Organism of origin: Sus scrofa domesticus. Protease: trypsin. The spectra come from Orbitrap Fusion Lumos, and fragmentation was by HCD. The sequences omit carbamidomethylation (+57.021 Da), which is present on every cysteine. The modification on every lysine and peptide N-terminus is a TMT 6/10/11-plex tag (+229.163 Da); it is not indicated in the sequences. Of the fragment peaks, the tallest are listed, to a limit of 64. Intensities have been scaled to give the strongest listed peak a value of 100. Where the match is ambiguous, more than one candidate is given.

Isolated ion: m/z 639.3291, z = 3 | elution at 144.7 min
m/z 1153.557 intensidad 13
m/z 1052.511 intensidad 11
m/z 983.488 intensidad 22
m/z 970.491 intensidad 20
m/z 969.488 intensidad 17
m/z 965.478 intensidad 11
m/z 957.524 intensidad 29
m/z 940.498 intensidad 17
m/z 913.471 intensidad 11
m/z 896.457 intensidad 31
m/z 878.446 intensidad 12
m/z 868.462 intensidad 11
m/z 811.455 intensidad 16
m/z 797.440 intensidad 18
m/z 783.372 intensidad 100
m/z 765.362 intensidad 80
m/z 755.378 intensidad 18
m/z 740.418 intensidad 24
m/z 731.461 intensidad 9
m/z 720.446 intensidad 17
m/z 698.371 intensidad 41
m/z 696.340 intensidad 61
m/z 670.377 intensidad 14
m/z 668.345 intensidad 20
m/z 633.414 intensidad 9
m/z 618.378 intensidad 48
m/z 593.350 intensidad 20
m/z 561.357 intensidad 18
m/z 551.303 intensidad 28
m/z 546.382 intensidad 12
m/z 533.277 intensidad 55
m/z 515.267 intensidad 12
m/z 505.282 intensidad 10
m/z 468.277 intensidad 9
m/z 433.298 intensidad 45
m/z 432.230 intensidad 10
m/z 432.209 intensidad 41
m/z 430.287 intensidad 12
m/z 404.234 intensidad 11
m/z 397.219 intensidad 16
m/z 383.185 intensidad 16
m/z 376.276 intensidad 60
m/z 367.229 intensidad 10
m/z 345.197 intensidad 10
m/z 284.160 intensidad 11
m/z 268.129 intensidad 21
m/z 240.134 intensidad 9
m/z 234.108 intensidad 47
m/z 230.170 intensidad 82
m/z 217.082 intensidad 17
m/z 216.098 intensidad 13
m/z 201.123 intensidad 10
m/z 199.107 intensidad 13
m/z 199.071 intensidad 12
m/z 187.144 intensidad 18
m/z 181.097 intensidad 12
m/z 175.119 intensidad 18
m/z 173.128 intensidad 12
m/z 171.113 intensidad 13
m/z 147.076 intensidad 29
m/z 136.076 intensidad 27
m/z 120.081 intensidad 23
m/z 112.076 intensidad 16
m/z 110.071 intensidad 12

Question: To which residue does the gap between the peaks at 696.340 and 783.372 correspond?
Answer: Subtraction gives 87.032, which matches the residue mass of serine (S) (87.032).

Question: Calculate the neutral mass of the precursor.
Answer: M = (m/z − 1.00728) × 3 = 1914.965 Da.

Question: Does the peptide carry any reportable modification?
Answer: No, there is none to report.

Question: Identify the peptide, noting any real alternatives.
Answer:
  DSTYSLSSTLSLPTSQ [0.99]

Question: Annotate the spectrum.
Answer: 783.372 b5 | 230.170 tag ion | 765.362 b5-H2O | 696.340 b4 | 533.277 b3 | 234.108 y2 | 432.209 y4 | 896.457 b6 | 147.076 y1 | 136.076 imm. Y | 983.488 b7 | 668.345 a4 | 755.378 a5 | 217.082 y2-NH3 | 199.107 int. PT | 171.113 int. PT-CO | 1153.557 b9-H2O | 216.098 y2-H2O | 878.446 b6-H2O | 173.128 int. SL-CO | 515.267 b3-H2O | 181.097 int. PT-H2O | 1052.511 b8-H2O | 404.234 a2 | 965.478 b7-H2O | 868.462 a6 | 505.282 a3 | 345.197 b1 | 201.123 int. SL | 432.230 b2

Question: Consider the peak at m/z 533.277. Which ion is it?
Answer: m/z 533.277 is b3: the first 3 residues (DST), charge 1+.

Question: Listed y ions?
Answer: y1, y2 and y4.

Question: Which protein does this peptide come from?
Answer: Ig-like domain-containing protein (A0A4X1W4H6), residues 193 to 208 (other genes whose proteins hold it: 8).